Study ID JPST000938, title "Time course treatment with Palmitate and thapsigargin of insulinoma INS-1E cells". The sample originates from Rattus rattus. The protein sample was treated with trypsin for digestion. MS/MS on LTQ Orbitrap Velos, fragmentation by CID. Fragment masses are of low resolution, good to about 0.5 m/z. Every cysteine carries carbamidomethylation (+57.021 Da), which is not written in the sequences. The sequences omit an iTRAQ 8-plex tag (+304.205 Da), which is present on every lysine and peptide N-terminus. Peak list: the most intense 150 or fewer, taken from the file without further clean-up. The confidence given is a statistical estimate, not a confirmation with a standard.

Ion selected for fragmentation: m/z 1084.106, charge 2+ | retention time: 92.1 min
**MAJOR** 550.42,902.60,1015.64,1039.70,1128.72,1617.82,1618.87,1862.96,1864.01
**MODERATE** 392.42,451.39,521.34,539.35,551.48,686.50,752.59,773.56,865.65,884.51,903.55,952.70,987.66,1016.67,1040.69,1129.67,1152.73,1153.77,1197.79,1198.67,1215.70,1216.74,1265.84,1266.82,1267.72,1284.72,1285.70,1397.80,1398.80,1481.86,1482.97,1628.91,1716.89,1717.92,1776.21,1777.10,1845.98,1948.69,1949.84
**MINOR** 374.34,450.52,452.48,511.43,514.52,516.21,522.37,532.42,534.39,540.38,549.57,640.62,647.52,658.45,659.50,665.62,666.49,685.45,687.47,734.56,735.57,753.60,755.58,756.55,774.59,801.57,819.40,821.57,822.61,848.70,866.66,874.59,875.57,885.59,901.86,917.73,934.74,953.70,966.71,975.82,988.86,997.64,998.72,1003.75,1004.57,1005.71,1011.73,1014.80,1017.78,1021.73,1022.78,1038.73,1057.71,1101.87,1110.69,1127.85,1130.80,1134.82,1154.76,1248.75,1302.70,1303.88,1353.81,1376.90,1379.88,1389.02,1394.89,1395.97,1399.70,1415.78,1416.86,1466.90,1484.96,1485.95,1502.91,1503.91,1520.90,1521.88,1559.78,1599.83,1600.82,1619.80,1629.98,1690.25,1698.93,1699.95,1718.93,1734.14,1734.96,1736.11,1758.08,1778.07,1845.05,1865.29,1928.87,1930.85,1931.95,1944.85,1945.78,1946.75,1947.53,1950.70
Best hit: SFFSEIISSISDVK, 0.99
PTMs: only the fixed ones | Calculated mass: 2166.2034 Da | Backbone bonds with an ion: 13 of 13 | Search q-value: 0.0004 | Measured neutral mass: 2166.197 Da | Residues whose order the peaks leave open: none
Peaks accounted for: 392.42 is b1; 451.39 is y1; 452.48 is y1+i; 511.43 is a2; 521.34 is b2-H2O; 532.42 is y2-H2O; 539.35 is b2; 540.38 is b2+i; 550.42 is y2; 551.48 is y2+i; 647.52 is y3-H2O; 658.45 is a3; 665.62 is y3; 666.49 is y3+i; 686.50 is b3; 687.47 is b3+i; 734.56 is y4-H2O; 752.59 is y4; 753.60 is y4+i; 773.56 is b4; 774.59 is b4+i; 865.65 is y5; 866.66 is y5+i; 874.59 is a5; 884.51 is b5-H2O; 885.59 is b5-H2O+i; 902.60 is b5; 903.55 is b5+i; 952.70 is y6; 953.70 is y6+i; 987.66 is a6; 997.64 is b6-H2O; 998.72 is b6-H2O+i; 1015.64 is b6; 1016.67 is b6+i; 1021.73 is y7-H2O; 1022.78 is y7-H2O+i; 1039.70 is y7; 1040.69 is y7+i; 1110.69 is b7-H2O; 1128.72 is b7; 1129.67 is b7+i; 1134.82 is y8-H2O; 1152.73 is y8; 1153.77 is y8+i; 1197.79 is b8-H2O; 1198.67 is b8-H2O+i; 1215.70 is b8; 1216.74 is b8+i; 1265.84 is y9; 1284.72 is b9-H2O; 1285.70 is b9-H2O+i; 1302.70 is b9; 1303.88 is b9+i; 1376.90 is y10-H2O; 1394.89 is y10; 1397.80 is b10-H2O; 1398.80 is b10-H2O+i; 1415.78 is b10; 1416.86 is b10+i; 1481.86 is y11; 1502.91 is b11; 1503.91 is b11+i; 1599.83 is b12-H2O; 1600.82 is b12-H2O+i; 1617.82 is b12; 1618.87 is b12+i; 1628.91 is y12; 1629.98 is y12+i; 1698.93 is b13-H2O; 1699.95 is b13-H2O+i; 1716.89 is b13; 1717.92 is b13+i; 1758.08 is y13-H2O; 1776.21 is y13; 1777.10 is y13+i